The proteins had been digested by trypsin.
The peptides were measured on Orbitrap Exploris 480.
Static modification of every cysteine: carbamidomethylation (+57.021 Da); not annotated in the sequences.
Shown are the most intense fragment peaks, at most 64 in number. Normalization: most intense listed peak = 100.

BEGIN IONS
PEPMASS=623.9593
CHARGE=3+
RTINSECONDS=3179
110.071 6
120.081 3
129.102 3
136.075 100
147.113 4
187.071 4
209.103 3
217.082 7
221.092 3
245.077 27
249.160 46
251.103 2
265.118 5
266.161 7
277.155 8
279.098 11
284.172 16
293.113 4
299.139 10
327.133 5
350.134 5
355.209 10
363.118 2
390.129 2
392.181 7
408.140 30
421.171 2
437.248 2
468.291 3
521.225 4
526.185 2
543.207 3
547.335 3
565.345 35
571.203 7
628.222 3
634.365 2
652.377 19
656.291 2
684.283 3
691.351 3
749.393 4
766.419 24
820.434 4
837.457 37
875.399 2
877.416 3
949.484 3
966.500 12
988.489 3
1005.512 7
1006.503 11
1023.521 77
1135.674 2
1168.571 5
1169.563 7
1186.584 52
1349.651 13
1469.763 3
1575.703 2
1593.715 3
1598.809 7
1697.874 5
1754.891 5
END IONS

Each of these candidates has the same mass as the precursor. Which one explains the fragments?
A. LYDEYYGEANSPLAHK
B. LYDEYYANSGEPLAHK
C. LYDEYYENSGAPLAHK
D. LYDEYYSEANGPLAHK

A.

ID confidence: very high
Peak annotations: {"imm H": 110.07, "y1-18": 129.10, "imm Y": 136.08, "y1": 147.11, "GE internal": 187.07, "AH internal": 209.10, "DE-28 internal": 217.08, "YG internal": 221.09, "DE internal": 245.08, "a2": 249.16, "YD-28 internal": 251.10, "EY-28 internal": 265.12, "y2-18": 266.16, "b2": 277.16, "YD internal": 279.10, "y2": 284.17, "EY internal": 293.11, "YY-28 internal": 299.14, "YY internal": 327.13, "YGE internal": 350.13, "y3": 355.21, "YDE-18 internal": 390.13, "b3": 392.18, "YDE internal": 408.14, "YGEA internal": 421.17, "y4": 468.29, "b4": 521.23, "y5": 565.35, "YDEY internal": 571.20, "y6-18": 634.37, "y6": 652.38, "a5": 656.29, "b5": 684.28, "y7-17": 749.39, "y7": 766.42, "y8-17": 820.43, "y8": 837.46, "y9": 966.50, "y10-18": 1005.51, "y10-17": 1006.50, "y10": 1023.52, "y11-18": 1168.57, "y11-17": 1169.56, "y11": 1186.58, "y12": 1349.65, "y14-18": 1575.70, "y14": 1593.72}
Looks chimeric with: LGVEAVLDDRDERPGVK (3+), giving y13 1469.76, y14 1598.81, y15 1697.87, y16 1754.89